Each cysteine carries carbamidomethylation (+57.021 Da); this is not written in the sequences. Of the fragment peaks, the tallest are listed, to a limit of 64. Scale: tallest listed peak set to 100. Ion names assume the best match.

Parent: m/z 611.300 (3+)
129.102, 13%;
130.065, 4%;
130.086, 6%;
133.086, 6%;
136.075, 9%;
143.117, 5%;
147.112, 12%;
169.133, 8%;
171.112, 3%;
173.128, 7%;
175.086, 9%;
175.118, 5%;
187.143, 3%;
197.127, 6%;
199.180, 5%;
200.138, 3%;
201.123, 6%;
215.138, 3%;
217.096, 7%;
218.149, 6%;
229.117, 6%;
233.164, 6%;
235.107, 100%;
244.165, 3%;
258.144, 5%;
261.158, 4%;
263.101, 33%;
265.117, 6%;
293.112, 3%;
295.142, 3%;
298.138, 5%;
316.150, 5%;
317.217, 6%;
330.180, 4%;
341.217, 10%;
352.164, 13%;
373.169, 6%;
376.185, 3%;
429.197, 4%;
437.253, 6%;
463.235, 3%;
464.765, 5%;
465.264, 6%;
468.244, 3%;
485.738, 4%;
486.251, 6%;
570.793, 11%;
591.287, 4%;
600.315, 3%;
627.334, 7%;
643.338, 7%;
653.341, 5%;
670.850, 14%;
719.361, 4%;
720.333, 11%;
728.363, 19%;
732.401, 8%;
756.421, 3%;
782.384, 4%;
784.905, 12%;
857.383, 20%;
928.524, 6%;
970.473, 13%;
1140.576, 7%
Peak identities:
a2 235.107
b2 263.101
y7 857.383
y13 2+ 728.363
y12 2+ 670.850
y1-H2O 129.102
y8 970.473
y1 147.112
y14 2+ 784.905
y6 720.333
y10 2+ 570.793
y10 1140.576
y11 2+ 627.334
y1-NH3 130.086
y2 218.149
int(FI-CO) 233.164
int(ID) 229.117
y2-NH3 201.123
int(DSLG) 373.169
int(SLG) 258.144
int(IDS-H2O) 298.138
int(IDS) 316.150
int(LG-CO) 143.117
y7 2+ 429.197
y5 591.287
y13-H2O 2+ 719.361
y8 2+ 485.738
int(FI) 261.158
int(LG) 171.112
b3 376.185
y4 463.235
y2-H2O 200.138
Peptide: DFIDSLGLLHEQNMAK picked at isotope +1
Estimated confidence: 90%
Mods: none; Calculated mass: 1829.8982 Da; Share of listed intensity explained: 67%; Bond coverage: 12 of 15; Taxon: Homo sapiens; Residues the ladder does not order: D1-F2, G7-L8, N13-M14

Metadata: The biological source of the sample is Homo sapiens. Sample details: material: glioblastoma cell line cells. MS2 fragmentation method: HCD.